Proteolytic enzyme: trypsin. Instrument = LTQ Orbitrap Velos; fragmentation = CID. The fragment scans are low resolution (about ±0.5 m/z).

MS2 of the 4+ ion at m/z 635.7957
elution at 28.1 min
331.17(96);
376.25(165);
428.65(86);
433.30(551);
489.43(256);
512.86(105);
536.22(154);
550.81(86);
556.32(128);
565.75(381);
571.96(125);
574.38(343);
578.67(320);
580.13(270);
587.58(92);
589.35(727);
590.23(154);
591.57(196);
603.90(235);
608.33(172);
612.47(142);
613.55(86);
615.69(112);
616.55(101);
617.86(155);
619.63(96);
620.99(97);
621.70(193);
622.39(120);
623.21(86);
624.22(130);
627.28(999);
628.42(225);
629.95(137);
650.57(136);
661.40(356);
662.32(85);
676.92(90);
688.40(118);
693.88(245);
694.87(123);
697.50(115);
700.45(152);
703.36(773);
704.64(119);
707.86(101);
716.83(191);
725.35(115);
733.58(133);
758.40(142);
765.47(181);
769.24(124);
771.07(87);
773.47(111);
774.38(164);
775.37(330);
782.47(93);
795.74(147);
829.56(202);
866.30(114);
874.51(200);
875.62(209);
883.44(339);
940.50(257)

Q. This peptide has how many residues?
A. 16 residues long.

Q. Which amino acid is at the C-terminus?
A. Residue: lysine (K).

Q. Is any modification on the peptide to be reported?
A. Yes - a TMT 6/10/11-plex tag on the N-terminus, N-ethylmaleimide on C11, N-ethylmaleimide on C14 and a TMT 6/10/11-plex tag on K16.

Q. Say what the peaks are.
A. 376.25 is y(1) +K(+229.16), 433.30 is y(2) +G, 661.40 is y(3) +C(+125.05), 775.37 is y(4) +N, 556.32 is b(3) +(+229.16)-NDP, 676.92 is b(9)^2, 565.75 is b(11)^3 +NC(+125.05), 883.44 is b(12)^2 +A, 589.35 is b(12)^3, 940.50 is b(13)^2 +N, 627.28 is b(13)^3, 703.36 is b(14)^3 +C(+125.05), 662.32 is y(3) iso1

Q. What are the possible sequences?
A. (+229.16)-NDPYHPDHFNC(+125.05)ANC(+125.05)GK(+229.16)
Confidence in the match: confident